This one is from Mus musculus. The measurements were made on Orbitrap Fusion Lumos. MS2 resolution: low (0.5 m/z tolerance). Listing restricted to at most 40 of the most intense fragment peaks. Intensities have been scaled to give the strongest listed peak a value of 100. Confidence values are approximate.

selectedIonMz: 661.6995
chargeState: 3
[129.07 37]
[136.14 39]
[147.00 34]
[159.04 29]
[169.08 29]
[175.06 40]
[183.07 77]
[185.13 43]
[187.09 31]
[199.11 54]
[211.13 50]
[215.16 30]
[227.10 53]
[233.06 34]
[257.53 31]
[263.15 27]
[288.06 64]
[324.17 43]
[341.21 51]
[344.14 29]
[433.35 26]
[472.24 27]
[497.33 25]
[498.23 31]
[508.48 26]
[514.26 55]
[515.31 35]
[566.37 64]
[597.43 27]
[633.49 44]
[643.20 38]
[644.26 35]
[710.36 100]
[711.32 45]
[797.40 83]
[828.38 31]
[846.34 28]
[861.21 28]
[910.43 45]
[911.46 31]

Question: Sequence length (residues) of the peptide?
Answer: Residue count: 18.

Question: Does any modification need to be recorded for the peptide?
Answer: Yes: oxidation on M5.

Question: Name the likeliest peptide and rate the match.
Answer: {"LLGSM[Oxidation]DEVVLLSPVPELR": "99%"}

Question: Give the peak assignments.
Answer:
- y1, 175.06
- a2, 199.11
- b2, 227.10
- y2, 288.06
- y4, 514.26
- y6, 710.36
- y6 13C, 711.32
- y7, 797.40
- b8, 861.21
- y8, 910.43
- y8 13C, 911.46

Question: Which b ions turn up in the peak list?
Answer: b2 and b8.

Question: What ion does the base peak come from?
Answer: m/z 710.36 is labelled y6, which refers to the last 6 residues (PVPELR), charge 1+.

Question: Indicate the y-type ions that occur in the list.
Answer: y1, y2, y4, y6, y7 and y8.